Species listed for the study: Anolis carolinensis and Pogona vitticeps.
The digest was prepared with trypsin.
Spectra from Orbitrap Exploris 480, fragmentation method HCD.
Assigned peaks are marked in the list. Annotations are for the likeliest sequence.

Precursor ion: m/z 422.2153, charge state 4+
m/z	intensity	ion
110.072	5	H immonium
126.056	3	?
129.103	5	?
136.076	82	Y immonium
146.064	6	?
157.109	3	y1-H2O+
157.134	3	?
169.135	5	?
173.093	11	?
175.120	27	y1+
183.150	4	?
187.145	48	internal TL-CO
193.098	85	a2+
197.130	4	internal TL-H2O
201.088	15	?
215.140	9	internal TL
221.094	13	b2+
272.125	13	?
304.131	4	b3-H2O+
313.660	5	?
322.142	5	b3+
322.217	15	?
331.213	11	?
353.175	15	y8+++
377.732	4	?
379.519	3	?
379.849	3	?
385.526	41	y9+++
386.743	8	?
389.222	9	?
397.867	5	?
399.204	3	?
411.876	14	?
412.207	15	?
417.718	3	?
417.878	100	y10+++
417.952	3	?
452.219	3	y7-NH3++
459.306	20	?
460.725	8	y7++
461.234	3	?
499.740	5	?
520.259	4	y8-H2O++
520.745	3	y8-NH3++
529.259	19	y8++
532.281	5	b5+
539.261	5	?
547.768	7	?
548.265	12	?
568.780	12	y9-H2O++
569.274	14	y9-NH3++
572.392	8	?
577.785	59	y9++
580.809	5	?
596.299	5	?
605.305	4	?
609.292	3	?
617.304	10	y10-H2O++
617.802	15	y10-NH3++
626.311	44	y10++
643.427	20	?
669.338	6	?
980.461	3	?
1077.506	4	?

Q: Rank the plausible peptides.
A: GYTLPPHC[Carbamidomethyl]SRGERR - secure, 99%

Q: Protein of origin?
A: Creatine kinase M-type (H9GA84, Anolis carolinensis), residues 70 to 83 (not unique: other genes encoding it, 1).

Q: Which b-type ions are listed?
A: b2, b3 and b5.

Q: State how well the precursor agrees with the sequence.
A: That is an error of +6.2 ppm, since the calculated m/z is 422.2127.